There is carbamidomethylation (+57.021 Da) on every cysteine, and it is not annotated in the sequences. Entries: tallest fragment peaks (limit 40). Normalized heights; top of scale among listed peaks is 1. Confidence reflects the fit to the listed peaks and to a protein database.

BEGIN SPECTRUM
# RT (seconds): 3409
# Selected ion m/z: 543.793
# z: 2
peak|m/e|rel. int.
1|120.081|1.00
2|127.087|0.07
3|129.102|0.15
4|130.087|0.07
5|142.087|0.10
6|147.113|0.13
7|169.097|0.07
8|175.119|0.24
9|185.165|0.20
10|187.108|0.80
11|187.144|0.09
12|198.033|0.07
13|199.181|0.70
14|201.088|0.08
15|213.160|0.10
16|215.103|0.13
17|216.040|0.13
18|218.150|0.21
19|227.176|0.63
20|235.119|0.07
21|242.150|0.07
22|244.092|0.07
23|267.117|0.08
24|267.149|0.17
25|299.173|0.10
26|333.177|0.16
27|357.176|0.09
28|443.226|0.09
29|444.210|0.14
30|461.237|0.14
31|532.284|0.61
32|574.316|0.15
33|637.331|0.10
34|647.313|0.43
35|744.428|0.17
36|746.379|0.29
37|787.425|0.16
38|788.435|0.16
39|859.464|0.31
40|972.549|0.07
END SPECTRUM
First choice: DVQGLIQDAK (prob. 99%)
From protein: Conjugal transfer protein (pilX5, B1VJ48) | Residues: 74-83 | Observed mass: 1085.571 Da
Peak annotations: 129.102 y1-H2O; 130.087 y1-NH3; 147.113 y1; 187.108 a2; 215.103 b2; 218.150 y2; 299.173 int(QGL); 333.177 y3; 357.176 int(IQD); 443.226 y4-H2O; 444.210 y4-NH3; 461.237 y4; 574.316 y5; 744.428 y7
Another precursor seems to contribute: ILLVDGGGSVR, charge 2, m/z 543.32; its peaks: 175.119 y1; 227.176 b2; 532.284 y6; 647.313 y7; 746.379 y8; 859.464 y9; 972.549 y10

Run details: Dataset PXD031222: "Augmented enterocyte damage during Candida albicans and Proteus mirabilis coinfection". Species listed for the study: Candida albicans and Proteus mirabilis HI4320. The sample: strain: HI4320; medium: KBM cell culture medium; treatment: none (unconditioned medium); time: 5 h. Enzyme: trypsin. The measurements were made on Q Exactive HF.